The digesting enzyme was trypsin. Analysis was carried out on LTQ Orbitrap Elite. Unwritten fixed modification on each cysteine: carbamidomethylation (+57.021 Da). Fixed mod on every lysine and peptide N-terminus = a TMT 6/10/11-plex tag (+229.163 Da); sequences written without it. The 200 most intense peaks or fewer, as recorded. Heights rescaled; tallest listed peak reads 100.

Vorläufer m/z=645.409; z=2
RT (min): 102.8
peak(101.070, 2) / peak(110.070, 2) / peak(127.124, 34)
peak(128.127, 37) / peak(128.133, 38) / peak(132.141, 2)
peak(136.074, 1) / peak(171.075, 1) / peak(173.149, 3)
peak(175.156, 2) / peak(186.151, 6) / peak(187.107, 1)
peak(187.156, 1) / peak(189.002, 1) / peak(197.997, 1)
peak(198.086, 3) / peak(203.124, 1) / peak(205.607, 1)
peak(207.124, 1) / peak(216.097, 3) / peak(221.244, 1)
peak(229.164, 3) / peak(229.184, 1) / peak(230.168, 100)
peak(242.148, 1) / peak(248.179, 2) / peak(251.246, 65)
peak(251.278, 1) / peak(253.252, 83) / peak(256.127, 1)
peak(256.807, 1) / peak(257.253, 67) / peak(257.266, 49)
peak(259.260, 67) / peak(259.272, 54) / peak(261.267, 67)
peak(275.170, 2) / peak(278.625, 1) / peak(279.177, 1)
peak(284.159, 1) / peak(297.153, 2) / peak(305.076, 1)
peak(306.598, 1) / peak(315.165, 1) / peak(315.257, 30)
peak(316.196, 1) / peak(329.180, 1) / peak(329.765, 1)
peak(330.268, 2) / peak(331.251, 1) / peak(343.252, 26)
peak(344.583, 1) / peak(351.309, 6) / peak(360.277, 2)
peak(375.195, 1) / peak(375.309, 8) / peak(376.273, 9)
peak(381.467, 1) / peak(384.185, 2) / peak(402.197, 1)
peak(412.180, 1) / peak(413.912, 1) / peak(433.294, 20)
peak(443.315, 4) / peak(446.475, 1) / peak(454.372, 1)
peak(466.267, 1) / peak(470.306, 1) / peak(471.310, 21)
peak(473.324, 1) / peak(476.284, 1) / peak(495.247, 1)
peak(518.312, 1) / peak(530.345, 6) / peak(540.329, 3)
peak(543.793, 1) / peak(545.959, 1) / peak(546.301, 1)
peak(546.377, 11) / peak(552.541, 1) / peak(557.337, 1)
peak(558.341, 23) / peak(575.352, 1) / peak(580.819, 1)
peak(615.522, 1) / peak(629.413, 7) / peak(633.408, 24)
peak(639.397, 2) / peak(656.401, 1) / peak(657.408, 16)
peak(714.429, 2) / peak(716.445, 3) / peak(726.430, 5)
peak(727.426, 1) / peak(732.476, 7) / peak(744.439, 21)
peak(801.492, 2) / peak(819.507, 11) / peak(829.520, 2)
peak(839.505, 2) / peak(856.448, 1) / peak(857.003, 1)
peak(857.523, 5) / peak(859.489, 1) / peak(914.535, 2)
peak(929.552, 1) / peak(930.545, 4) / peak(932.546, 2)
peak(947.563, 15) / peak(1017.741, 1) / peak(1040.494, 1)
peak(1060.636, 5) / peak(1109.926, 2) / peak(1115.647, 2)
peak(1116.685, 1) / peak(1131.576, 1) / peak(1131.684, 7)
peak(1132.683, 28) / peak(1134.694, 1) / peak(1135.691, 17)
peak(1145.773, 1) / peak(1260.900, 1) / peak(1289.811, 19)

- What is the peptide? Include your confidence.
  IQSVSLGK - 0.99

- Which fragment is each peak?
  - y1, 376.27
- y2, 433.29
- y3, 546.38
- y4, 633.41
- y5, 732.48
- y6, 819.51
- y7, 947.56
- b1, 343.25
- b2, 471.31
- b3, 558.34
- b4, 657.41
- b5, 744.44
- b6, 857.52
- y6-H2O, 801.49
- y7-H2O, 929.55
- y7-NH3, 930.55
- b3-H2O, 540.33
- b4-H2O, 639.40
- b5-H2O, 726.43
- b6-H2O, 839.51
- a1, 315.26
- a2, 443.32
- a3, 530.35
- a4, 629.41
- a5, 716.45
- prec, 1289.81
- internal-QSV-H2O, 297.15
- internal-QSV, 315.17
- internal-QSVS, 402.20
- imm Q, 101.07
- intact tag, 230.17
- reporter, 127.12
- reporter, 128.13
- reporter, 128.13
- b5-H2O M+1, 727.43

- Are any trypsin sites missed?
  No missed sites.

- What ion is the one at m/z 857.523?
  m/z 857.523 = b6; the first 6 residues (IQSVSL), charge 1+.

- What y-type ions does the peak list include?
  y1, y2, y3, y4, y5, y6 and y7.